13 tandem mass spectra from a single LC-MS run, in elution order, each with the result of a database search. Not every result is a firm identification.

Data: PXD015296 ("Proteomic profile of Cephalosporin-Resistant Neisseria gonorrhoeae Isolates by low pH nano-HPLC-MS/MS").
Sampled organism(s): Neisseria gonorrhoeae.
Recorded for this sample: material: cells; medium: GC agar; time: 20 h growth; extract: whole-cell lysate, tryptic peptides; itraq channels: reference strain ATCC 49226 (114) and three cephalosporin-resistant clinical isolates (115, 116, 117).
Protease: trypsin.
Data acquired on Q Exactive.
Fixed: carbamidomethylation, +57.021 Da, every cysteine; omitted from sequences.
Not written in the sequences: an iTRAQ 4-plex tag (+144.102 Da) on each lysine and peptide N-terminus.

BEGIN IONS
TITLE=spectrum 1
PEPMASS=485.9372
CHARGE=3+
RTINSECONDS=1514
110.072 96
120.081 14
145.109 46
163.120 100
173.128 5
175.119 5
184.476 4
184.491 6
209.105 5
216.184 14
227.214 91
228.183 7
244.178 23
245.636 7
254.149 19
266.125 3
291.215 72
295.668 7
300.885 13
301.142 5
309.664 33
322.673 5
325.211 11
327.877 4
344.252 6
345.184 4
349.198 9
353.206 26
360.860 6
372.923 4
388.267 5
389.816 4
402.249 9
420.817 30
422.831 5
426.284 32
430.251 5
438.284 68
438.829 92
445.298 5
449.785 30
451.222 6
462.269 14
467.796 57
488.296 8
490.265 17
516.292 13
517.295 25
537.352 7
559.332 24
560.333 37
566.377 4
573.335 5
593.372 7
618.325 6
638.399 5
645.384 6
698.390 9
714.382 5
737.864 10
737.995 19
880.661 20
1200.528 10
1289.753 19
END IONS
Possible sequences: {"AHHQAETVFK": 0.99}
Modifications: only the fixed ones
Precursor mass error: +1.6 ppm
From protein: Imidazoleglycerol-phosphate dehydratase (hisB, Q5F7D6)
Fragment assignments:
* 110.072 = imm H
* 120.081 = imm F
* 145.109 = intact tag
* 245.636 = b3++
* 291.215 = y1
* 309.664 = b4++
* 325.211 = a2
* 345.184 = b5++
* 353.206 = b2
* 438.284 = y2
* 451.222 = b7-H2O++
* 462.269 = a3
* 490.265 = b3
* 537.352 = y3
* 618.325 = b4
* 638.399 = y4

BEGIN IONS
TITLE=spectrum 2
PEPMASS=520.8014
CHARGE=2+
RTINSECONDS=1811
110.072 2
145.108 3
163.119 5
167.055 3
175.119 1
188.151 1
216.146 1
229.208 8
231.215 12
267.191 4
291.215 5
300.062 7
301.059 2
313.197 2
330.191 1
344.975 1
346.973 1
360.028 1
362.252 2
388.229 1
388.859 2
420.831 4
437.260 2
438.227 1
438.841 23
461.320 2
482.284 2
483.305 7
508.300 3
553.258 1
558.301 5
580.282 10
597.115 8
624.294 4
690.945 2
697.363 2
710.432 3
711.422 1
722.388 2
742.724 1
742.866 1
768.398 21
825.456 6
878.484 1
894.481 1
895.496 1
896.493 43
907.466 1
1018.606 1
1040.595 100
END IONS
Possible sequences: {"ANLDVAK + a sodium ion in place of a proton (+21.982 Da) (site open)": 0.40, "other": 0.60}
Fragment assignments:
* 145.108 = intact tag
* 188.151 = a1
* 216.146 = b1
* 291.215 = y1
* 330.191 = b2
* 362.252 = y2
* 461.320 = y3
* 580.282 = b4
* 825.456 = y6
* 1040.595 = p

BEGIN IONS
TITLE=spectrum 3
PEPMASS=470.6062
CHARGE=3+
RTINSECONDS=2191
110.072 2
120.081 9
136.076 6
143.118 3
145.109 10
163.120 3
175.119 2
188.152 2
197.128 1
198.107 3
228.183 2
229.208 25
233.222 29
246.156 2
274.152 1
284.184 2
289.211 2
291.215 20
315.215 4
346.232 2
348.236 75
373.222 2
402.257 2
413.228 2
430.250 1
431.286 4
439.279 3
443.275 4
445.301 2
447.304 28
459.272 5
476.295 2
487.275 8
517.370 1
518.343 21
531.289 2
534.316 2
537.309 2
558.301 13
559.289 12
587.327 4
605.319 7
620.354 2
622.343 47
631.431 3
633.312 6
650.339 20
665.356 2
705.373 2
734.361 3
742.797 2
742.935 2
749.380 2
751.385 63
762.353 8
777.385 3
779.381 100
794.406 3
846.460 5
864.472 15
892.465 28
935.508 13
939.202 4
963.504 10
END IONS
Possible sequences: {"REGYELAVGK": 0.99}
Modifications: only the fixed ones
Precursor mass error: +3.5 ppm
Fragment assignments:
* 136.076 = imm Y
* 145.109 = intact tag
* 291.215 = y1
* 348.236 = y2
* 402.257 = a2
* 413.228 = b2-NH3
* 430.250 = b2
* 447.304 = y3
* 487.275 = b3
* 518.343 = y4
* 622.343 = a4
* 631.431 = y5
* 633.312 = b4-NH3
* 650.339 = b4
* 751.385 = a5
* 762.353 = b5-NH3
* 779.381 = b5
* 864.472 = a6
* 892.465 = b6
* 935.508 = a7
* 963.504 = b7

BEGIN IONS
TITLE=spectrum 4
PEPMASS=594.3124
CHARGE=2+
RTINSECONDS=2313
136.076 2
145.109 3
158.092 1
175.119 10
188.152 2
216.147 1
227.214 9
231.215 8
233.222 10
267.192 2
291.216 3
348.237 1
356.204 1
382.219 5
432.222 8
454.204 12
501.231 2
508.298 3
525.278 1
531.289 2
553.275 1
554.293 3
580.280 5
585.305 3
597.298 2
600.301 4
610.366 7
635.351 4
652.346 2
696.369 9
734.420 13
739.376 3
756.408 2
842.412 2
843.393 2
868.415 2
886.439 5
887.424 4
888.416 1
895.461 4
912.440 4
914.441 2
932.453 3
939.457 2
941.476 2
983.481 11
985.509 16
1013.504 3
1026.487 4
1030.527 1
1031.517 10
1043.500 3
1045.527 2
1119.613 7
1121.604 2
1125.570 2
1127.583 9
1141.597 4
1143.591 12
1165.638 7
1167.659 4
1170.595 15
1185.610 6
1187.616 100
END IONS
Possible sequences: {"ATDVPTYVR plus a sodium ion in place of a proton (+21.982 Da), site not determined": 0.40, "other": 0.60}
Fragment assignments:
* 136.076 = imm Y
* 145.109 = intact tag
* 158.092 = y1-NH3
* 175.119 = y1
* 188.152 = a1
* 216.147 = b1
* 454.204 = b3
* 525.278 = a4
* 553.275 = b4
* 585.305 = p-H2O++
* 635.351 = y5
* 734.420 = y6
* 886.439 = a7
* 914.441 = b7
* 985.509 = a8
* 1013.504 = b8
* 1187.616 = p

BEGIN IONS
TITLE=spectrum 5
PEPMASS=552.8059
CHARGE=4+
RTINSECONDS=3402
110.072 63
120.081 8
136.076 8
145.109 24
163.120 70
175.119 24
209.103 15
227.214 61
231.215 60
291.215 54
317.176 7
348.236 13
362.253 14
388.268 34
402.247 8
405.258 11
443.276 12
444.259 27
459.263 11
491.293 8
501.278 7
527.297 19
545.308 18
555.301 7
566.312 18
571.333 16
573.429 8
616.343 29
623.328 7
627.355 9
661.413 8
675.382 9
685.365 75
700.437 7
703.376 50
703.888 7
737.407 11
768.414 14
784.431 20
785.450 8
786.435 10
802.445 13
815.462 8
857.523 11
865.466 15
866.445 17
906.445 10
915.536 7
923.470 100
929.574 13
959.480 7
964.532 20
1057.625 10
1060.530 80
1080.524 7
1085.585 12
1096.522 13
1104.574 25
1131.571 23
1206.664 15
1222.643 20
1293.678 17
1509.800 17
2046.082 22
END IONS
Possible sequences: {"QAVQNTVSSM[Oxidation]VVSGLSAPK isolated at M+1": 0.75, "other": 0.25}
Fragment assignments:
* 145.109 = intact tag
* 291.215 = y1
* 388.268 = y2
* 402.247 = y7++
* 443.276 = b3
* 566.312 = y10-NH3++
* 571.333 = b4
* 685.365 = b5
* 768.414 = b6-H2O
* 785.450 = y7-H2O
* 786.435 = b6

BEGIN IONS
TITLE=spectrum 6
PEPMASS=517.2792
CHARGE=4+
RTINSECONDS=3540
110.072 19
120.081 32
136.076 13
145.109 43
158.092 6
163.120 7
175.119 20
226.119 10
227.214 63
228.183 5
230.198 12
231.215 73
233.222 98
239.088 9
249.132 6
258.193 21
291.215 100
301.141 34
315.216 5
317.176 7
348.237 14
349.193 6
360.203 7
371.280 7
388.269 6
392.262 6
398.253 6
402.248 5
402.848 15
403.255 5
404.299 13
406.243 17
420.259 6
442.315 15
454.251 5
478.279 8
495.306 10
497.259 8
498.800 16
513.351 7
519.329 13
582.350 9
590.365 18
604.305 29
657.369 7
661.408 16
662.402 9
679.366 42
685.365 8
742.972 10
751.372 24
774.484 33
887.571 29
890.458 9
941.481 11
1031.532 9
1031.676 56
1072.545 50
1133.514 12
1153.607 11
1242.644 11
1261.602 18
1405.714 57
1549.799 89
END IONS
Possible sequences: {"LGETASVLAHGESLTAHAR isolated at M+2": 0.40, "other": 0.60}
Fragment assignments:
* 110.072 = imm H
* 145.109 = intact tag
* 158.092 = y1-NH3
* 175.119 = y1
* 230.198 = a1
* 258.193 = b1
* 315.216 = b2
* 454.251 = y4
* 685.365 = b6-H2O
* 941.481 = y9

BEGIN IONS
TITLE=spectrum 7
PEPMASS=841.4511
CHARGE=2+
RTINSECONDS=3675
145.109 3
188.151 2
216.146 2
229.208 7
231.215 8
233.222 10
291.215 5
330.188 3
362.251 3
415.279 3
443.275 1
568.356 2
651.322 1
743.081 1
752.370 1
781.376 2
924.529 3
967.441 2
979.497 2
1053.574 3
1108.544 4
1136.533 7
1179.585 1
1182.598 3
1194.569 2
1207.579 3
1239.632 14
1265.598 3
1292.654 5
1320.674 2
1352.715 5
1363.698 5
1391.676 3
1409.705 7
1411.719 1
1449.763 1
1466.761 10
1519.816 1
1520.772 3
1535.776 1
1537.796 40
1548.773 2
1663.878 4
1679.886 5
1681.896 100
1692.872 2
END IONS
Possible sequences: {"ANLGEENLEALAK and a sodium ion in place of a proton (+21.982 Da), position not fixed by the fragments": 0.90}
From protein: Formate--tetrahydrofolate ligase (fhs, Q5FAG1)
Fragment assignments:
* 145.109 = intact tag
* 188.151 = a1
* 216.146 = b1
* 291.215 = y1
* 330.188 = b2
* 362.251 = y2
* 415.279 = a3
* 443.275 = b3
* 924.529 = y7
* 1053.574 = y8
* 1108.544 = a9
* 1136.533 = b9
* 1182.598 = y9
* 1207.579 = b10
* 1239.632 = y10
* 1292.654 = a11
* 1320.674 = b11
* 1352.715 = y11
* 1363.698 = a12
* 1391.676 = b12
* 1466.761 = y12
* 1681.896 = p

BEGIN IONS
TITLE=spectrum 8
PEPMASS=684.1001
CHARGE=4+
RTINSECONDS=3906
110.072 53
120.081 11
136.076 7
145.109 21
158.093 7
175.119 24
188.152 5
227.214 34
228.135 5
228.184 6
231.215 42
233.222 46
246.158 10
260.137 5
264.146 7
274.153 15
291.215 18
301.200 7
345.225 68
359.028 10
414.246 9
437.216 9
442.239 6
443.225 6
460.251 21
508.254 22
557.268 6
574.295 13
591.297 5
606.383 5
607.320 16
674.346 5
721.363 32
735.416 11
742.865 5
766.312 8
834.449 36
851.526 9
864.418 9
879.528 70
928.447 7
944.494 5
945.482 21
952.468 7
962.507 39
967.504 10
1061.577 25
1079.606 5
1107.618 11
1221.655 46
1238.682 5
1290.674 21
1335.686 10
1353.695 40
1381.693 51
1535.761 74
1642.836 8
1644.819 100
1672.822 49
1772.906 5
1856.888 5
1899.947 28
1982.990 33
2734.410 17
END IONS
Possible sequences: {"EYAVKPMNCPGHVQIFNN[Deamidated]GLR": 0.99}
Modifications: deamidation on N18
Precursor mass error: -2.1 ppm
From protein: Threonine--tRNA ligase (thrS, Q5F9U4)
Fragment assignments:
* 110.072 = imm H
* 120.081 = imm F
* 136.076 = imm Y
* 145.109 = intact tag
* 158.093 = y1-NH3
* 175.119 = y1
* 228.135 = internal VQ
* 246.158 = a1
* 274.153 = b1
* 345.225 = y3
* 437.216 = b2
* 442.239 = y4-H2O
* 443.225 = y4-NH3
* 460.251 = y4
* 508.254 = b3
* 557.268 = y5-NH3
* 574.295 = y5
* 591.297 = b13+++
* 607.320 = b4
* 721.363 = y6
* 834.449 = y7
* 945.482 = y8-NH3
* 962.507 = y8
* 1061.577 = y9
* 1107.618 = b7
* 1221.655 = b8
* 1335.686 = y12-NH3
* 1353.695 = a9
* 1381.693 = b9
* 1535.761 = b11
* 1644.819 = a12
* 1672.822 = b12
* 1899.947 = b14

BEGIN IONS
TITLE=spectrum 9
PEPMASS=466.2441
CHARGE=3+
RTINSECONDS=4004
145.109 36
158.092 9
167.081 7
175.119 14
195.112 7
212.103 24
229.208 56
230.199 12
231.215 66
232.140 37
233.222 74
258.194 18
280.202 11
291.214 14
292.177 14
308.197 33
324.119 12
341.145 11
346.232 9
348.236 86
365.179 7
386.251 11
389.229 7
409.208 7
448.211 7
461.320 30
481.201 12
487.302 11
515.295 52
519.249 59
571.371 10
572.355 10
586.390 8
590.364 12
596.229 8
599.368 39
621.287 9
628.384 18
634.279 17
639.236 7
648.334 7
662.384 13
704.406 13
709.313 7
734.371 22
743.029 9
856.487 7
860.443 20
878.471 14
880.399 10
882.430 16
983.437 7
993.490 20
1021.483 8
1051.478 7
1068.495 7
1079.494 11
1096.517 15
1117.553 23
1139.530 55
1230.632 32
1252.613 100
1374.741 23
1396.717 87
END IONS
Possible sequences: no reliable match

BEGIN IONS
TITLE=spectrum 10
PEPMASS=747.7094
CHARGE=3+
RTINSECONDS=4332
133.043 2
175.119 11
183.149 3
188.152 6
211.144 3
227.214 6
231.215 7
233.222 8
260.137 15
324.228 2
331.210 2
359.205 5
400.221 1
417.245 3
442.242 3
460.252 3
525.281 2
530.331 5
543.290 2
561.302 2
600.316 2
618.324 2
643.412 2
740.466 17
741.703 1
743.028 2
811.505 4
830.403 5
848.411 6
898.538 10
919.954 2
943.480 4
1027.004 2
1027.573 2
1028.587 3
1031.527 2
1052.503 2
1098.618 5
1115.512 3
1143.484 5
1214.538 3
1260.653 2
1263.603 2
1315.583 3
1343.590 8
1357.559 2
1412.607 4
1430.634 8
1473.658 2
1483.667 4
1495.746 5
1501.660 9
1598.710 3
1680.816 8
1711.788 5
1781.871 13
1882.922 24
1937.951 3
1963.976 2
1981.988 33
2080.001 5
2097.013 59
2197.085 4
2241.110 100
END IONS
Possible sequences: {"DVTTGETLCAESAPIILER and a sodium ion in place of a proton (+21.982 Da), position not fixed by the fragments": 0.90}
From protein: Elongation factor G (fusA, Q5F5S3)
Fragment assignments:
* 133.043 = imm C(cam)
* 175.119 = y1
* 183.149 = internal PI-CO
* 211.144 = internal PI
* 260.137 = b1
* 324.228 = internal PII
* 331.210 = a2
* 359.205 = b2
* 400.221 = y3-NH3
* 417.245 = y3
* 442.242 = b3-H2O
* 460.252 = b3
* 530.331 = y4
* 543.290 = b4-H2O
* 561.302 = b4
* 600.316 = b5-H2O
* 618.324 = b5
* 643.412 = y5
* 740.466 = y6
* 741.703 = p-H2O+++
* 811.505 = y7
* 898.538 = y8
* 1027.573 = y9
* 1098.618 = y10
* 1214.538 = b10
* 1343.590 = b11
* 1412.607 = b12-H2O
* 1430.634 = b12
* 1473.658 = a13
* 1501.660 = b13
* 1598.710 = b14
* 1680.816 = y15
* 1711.788 = b15
* 1781.871 = y16
* 1882.922 = y17
* 1937.951 = b17
* 1963.976 = y18-H2O
* 1981.988 = y18
* 2241.110 = p

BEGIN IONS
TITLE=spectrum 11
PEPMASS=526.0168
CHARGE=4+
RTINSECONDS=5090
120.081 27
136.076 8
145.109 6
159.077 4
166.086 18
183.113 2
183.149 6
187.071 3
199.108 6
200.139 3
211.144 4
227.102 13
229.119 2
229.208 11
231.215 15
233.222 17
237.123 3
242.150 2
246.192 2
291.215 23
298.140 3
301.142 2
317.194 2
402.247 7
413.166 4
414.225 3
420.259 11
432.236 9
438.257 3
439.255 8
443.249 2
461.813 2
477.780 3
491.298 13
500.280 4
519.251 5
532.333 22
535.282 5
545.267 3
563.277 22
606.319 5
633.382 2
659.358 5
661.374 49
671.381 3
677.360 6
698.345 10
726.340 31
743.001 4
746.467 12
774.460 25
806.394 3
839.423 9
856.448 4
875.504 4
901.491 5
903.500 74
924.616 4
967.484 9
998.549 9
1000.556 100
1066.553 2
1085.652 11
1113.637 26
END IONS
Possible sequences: {"WTMYIQVMPEADAEK isolated at M+1": 0.99}
Modifications: only the fixed ones
From protein: Catalase (NGO_1767, Q5F601)
Fragment assignments:
* 136.076 = imm Y
* 145.109 = intact tag
* 291.215 = y1
* 298.140 = internal PEA
* 402.247 = y2-H2O
* 413.166 = internal PEAD
* 414.225 = b2-H2O
* 420.259 = y2
* 432.236 = b2
* 491.298 = y3
* 535.282 = a3
* 545.267 = b3-H2O
* 563.277 = b3
* 606.319 = y4
* 677.360 = y5
* 698.345 = a4
* 726.340 = b4
* 806.394 = y6
* 839.423 = b5
* 967.484 = b6
* 1066.553 = b7

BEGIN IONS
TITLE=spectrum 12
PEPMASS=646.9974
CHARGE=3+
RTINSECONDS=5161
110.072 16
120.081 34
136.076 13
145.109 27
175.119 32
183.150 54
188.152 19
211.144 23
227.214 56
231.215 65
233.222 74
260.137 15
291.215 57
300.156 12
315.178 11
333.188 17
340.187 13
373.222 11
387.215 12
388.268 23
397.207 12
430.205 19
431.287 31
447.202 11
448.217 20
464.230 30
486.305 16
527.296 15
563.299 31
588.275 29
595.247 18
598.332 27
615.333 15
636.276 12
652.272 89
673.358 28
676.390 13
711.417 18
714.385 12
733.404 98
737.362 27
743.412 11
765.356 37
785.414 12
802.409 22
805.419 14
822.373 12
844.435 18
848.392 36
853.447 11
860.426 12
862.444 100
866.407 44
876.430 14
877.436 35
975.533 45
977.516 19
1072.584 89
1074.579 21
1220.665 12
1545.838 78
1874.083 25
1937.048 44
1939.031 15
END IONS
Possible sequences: {"DTSM[Oxidation]GLTPLEGLVMGTR isolated at M+1": 0.99}
Modifications: oxidation on M4
Fragment assignments:
* 145.109 = intact tag
* 175.119 = y1
* 183.150 = internal PL-CO
* 211.144 = internal PL
* 260.137 = b1
* 300.156 = internal LEG
* 315.178 = y3-H2O
* 333.188 = y3
* 340.187 = internal PLE
* 397.207 = internal PLEG
* 430.205 = b3-H2O
* 447.202 = y4-NH3
* 448.217 = b3
* 464.230 = y4
* 563.299 = y5
* 588.275 = b5-CH4SO
* 595.247 = b4
* 652.272 = b5
* 733.404 = y7
* 737.362 = a6
* 765.356 = b6
* 802.409 = b7-CH4SO
* 844.435 = y8-H2O
* 848.392 = b7-H2O
* 862.444 = y8
* 866.407 = b7
* 975.533 = y9
* 1072.584 = y10

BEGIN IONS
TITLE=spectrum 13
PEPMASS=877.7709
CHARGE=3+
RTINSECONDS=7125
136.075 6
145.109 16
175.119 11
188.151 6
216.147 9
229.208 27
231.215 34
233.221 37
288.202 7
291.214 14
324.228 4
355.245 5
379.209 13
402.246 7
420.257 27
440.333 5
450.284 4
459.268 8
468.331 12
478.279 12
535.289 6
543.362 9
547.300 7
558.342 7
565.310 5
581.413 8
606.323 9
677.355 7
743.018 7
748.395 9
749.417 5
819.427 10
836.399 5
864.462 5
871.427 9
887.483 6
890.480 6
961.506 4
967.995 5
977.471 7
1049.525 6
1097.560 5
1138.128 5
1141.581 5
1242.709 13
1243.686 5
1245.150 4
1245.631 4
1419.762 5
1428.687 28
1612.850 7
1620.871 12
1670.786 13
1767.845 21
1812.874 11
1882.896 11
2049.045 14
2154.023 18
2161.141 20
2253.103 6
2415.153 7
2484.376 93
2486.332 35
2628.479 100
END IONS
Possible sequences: {"AYVSLADGQELDLEAAAAAADKE + a sodium ion in place of a proton (+21.982 Da) (site open)": 0.90}
From protein: Large ribosomal subunit protein uL23 (rplW, B4RQY0)
Fragment assignments:
* 136.075 = imm Y
* 145.109 = intact tag
* 188.151 = a1
* 216.147 = b1
* 379.209 = b2
* 402.246 = y2-H2O
* 420.257 = y2
* 450.284 = a3
* 459.268 = internal ADK
* 478.279 = b3
* 535.289 = y3
* 547.300 = b4-H2O
* 565.310 = b4
* 606.323 = y4
* 677.355 = y5
* 748.395 = y6
* 819.427 = y7
* 864.462 = b7
* 890.480 = y8
* 961.506 = y9
* 977.471 = y18++
* 1049.525 = b9
* 1428.687 = b12
* 1670.786 = b14
* 1767.845 = y16
* 1812.874 = b16
* 1882.896 = y17
* 2154.023 = y20
* 2253.103 = y21